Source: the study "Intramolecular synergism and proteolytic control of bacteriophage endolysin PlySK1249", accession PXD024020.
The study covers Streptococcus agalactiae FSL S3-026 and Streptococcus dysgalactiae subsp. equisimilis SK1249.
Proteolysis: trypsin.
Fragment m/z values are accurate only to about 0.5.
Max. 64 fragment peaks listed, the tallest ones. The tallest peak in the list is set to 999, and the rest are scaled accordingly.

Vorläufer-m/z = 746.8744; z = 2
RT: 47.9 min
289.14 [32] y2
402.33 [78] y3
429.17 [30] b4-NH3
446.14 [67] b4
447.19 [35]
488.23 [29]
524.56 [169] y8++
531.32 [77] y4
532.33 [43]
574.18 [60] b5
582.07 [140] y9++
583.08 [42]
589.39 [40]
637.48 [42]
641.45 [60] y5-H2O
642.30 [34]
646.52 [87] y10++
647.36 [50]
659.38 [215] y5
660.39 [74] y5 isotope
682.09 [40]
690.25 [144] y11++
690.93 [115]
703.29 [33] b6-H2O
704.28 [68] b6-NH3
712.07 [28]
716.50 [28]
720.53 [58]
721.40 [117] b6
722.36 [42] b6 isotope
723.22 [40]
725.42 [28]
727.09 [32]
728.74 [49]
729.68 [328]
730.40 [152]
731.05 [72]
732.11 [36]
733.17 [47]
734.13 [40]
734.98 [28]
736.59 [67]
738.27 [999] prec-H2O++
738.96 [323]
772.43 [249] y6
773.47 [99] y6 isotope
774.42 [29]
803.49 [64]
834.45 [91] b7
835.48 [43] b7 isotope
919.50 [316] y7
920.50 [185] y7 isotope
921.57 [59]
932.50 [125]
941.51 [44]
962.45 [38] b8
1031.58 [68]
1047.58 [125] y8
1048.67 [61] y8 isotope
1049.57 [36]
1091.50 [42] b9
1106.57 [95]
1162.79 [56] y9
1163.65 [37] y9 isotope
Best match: NSEDKFIQELNR (prob. 99%)
PTMs: none
Calculated monoisotopic mass: 1491.7318 Da
Error: +1.7 ppm
Intensity explained: 62%
Bonds covered: 10 of 11
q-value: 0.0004
Precursor neutral mass: 1491.734 Da